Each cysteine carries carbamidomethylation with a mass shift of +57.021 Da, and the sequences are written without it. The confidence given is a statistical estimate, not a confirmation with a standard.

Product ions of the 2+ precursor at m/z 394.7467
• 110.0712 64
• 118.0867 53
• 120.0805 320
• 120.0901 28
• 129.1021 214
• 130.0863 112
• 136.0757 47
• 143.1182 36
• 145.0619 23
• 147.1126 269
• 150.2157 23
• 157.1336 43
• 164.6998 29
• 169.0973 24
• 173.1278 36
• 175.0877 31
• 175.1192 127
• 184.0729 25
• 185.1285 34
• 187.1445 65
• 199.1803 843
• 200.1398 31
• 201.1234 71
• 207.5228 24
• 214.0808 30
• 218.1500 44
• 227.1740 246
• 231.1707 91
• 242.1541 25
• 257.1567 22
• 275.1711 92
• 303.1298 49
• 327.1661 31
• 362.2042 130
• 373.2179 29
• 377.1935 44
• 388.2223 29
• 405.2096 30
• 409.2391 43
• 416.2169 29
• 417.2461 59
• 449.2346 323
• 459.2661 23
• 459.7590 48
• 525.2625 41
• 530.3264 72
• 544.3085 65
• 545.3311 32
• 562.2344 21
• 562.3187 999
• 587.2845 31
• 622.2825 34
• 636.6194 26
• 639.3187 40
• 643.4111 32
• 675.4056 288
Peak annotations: 129.1021 y1-H2O | 130.0863 y1-NH3 | 145.0619 int SG | 147.1126 y1 | 199.1803 a2 | 200.1398 y2-H2O | 201.1234 y2-NH3 | 218.1500 y2 | 227.1740 b2 | 275.1711 y3 | 303.1298 int SSGA | 362.2042 y4 | 449.2346 y5 | 544.3085 y6-H2O | 562.3187 y6 | 675.4056 y7
Interpretation: LLLSSGAK (confidence 99%)
PTMs: none | Calculated monoisotopic mass: 787.4804 Da | Bond coverage: 7 of 7 | Order not shown by the fragments: none

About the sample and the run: Species listed for the study: Homo sapiens and Mus musculus. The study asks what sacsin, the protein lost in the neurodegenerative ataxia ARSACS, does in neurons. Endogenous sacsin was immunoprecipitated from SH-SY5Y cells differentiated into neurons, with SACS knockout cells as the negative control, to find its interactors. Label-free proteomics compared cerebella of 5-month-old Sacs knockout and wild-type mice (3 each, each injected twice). Recorded for this sample: strain: C57BL/6; material: cerebellum; genotype: Sacs knockout; extract: whole tissue lysate (8 M urea); method: Orbitrap Exploris 480. Enzyme used for proteolysis: trypsin. Tandem mass spectra were obtained by HCD.